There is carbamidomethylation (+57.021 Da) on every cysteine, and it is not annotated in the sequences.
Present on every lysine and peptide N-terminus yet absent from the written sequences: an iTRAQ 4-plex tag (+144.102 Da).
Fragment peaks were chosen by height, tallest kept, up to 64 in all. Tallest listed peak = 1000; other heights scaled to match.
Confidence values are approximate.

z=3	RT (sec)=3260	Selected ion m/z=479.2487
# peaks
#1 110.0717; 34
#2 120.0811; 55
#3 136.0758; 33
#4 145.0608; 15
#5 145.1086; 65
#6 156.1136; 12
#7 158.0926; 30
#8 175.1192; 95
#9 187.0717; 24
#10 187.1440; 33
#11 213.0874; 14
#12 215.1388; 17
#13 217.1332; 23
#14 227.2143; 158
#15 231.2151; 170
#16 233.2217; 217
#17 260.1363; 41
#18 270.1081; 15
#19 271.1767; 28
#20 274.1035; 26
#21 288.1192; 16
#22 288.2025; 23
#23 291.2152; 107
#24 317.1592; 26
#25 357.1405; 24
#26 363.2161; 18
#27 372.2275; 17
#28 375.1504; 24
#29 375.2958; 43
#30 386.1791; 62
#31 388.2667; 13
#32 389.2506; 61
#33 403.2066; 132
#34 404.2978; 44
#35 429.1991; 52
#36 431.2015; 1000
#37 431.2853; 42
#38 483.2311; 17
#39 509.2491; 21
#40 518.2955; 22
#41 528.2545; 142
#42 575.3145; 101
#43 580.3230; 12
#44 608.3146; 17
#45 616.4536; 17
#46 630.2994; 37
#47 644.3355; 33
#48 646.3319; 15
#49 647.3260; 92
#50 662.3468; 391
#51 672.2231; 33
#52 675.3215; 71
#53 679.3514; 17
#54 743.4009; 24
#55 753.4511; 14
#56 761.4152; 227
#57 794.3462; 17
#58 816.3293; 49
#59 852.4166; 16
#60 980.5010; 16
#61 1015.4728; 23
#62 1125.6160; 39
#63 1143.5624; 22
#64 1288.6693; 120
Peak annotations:
175.1192 → y1 +R
288.2025 → y2 +L
389.2506 → y3 +T
518.2955 → y4 +E
575.3145 → y5 +G
662.3468 → y6 +S
761.4152 → y7 +V
260.1363 → b1 +D
317.1592 → b2 +G
431.2015 → b3 +N
528.2545 → b4 +P
675.3215 → b5 +F
158.0926 → y1-NH3
271.1767 → y2-NH3
372.2275 → y3-NH3
644.3355 → y6-H2O
743.4009 → y7-H2O
403.2066 → a3
647.3260 → a5
145.0608 → int SG
187.0717 → int GE
187.1440 → int TL-CO
215.1388 → int TL
270.1081 → int GET-H2O
274.1035 → int SGE
288.1192 → int GET
375.1504 → int SGET
120.0811 → immonium F
145.1086 → tag ion
Proposed peptides:
#1 DGNPFVSGETLR	secure
Modified residues: only the fixed ones
Calculated mass: 1434.7225 Da
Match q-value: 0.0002
Species: Neisseria gonorrhoeae
Stretches of unproven order: none

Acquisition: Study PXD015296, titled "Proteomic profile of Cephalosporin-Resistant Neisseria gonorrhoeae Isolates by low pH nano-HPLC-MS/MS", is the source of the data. The sample was sourced from Neisseria gonorrhoeae. Digestion protease: trypsin. Run on Q Exactive.